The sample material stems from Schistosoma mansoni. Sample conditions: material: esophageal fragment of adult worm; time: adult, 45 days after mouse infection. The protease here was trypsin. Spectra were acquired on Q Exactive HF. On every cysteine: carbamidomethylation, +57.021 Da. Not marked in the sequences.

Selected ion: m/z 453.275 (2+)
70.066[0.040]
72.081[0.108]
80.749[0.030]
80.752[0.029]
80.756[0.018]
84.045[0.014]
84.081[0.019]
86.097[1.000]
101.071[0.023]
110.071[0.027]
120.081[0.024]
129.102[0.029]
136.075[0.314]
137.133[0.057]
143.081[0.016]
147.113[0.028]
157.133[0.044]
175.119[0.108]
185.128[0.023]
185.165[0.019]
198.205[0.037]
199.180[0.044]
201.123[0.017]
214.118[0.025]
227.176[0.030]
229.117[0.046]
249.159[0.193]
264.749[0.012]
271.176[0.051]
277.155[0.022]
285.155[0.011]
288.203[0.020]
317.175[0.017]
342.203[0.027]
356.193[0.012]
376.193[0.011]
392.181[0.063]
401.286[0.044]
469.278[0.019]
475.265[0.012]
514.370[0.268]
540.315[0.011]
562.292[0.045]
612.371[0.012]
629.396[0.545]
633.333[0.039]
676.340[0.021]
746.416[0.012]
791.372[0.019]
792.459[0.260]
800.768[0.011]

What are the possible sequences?
IYDLIIR
ID confidence: confident
Competing matches: none found

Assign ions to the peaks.
175.119 y1+, 288.203 y2+, 401.286 y3+, 514.370 y4+, 629.396 y5+, 792.459 y6+, 277.155 b2+, 392.181 b3+, 271.176 y2-NH3+, 612.371 y5-NH3+, 249.159 a2+, 199.180 internal LI-CO, 201.123 internal DL-CO, 227.176 internal LI, 229.117 internal DL, 342.203 internal DLI, 86.097 immonium L/I, 136.075 immonium Y